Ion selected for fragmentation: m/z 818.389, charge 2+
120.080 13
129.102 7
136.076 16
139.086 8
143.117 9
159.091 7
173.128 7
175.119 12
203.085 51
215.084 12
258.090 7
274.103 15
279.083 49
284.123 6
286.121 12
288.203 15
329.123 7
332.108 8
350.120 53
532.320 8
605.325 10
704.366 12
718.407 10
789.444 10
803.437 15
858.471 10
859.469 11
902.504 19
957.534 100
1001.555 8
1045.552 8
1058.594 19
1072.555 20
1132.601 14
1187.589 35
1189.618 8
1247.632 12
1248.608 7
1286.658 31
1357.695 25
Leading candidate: MM(ox)AVDDPAAITSEIR
Match probability: 0.50
Also possible: M(ox)MAVDDPAAITSEIR - 0.50
Positional isomers that this scan does not fully resolve.
Taxon: Homo sapiens | Observed mass: 1634.763 Da
Annotated peaks for the first candidate:
y1 175.119
b2-CH4SO 215.084
b2 279.083
internal-DPA 284.123
b3-CH4SO 286.121
y2 288.203
b3-H2O 332.108
b3 350.120
y5 605.325
y6 718.407
y7 789.444
y9 957.534
y10 1072.555
y11 1187.589
y12 1286.658
y13 1357.695

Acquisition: Source species: Homo sapiens. Recorded for this sample: clinical group: histologically normal; time: adult; material: B cells; extract: basic reversed-phase peptide fractionation; method: basic reversed-phase fractionation, LTQ Orbitrap Elite; fraction: 05. Fragmentation method: HCD.